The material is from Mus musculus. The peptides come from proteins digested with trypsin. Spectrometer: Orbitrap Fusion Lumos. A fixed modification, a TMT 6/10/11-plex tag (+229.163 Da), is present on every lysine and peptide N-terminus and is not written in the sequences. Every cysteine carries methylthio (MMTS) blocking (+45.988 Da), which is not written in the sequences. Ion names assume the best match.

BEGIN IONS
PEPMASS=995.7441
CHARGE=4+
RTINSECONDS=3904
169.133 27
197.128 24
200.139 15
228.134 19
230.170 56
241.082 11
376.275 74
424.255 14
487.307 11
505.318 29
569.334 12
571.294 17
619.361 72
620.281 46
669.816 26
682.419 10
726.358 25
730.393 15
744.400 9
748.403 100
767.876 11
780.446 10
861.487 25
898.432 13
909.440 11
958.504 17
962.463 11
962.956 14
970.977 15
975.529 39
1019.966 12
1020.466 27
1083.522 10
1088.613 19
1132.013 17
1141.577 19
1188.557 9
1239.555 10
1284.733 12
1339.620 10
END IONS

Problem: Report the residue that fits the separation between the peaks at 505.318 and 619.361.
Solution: For a gap of 114.043, the match is asparagine (N), with residue mass 114.043.

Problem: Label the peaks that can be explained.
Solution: {"y1+ +K": 376.275, "y2+ +E": 505.318, "y3+ +N": 619.361, "y4+ +E": 748.403, "y5+ +I": 861.487, "y6+ +N": 975.529, "y7+ +L": 1088.613, "y9+ +PV": 1284.733, "b5+": 909.440, "b8+ +SQD": 1239.555, "b8++": 620.281, "b9++ +V": 669.816, "b10++ +L": 726.358, "b15++": 1019.966, "y2-H2O+": 487.307, "y4-H2O+": 730.393, "y6-NH3+": 958.504, "b3-H3PO4+": 569.334, "b4-H3PO4+": 682.419, "b8-H3PO4+": 1141.577, "b8-H3PO4++": 571.294, "b11-H2O++": 767.876, "b15-H3PO4++": 970.977, "b18-NH3++": 1132.013, "b19-NH3++": 1188.557, "b22-H2O++": 1339.620, "internal-PV-CO": 169.133, "internal-PV": 197.128, "internal-LN-CO": 200.139, "internal-LN": 228.134, "internal-PVLN": 424.255, "whole tag": 230.170, "b15++ M+1": 1020.466}

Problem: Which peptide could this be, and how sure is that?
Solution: RNS[+79.9663]LESQDVLTNQEDGPSISESPVLNIENEK - 0.90; alternatively RNSLES[+79.9663]QDVLTNQEDGPSISESPVLNIENEK - 0.10

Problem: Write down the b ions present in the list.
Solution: b5, b8, b9, b10 and b15.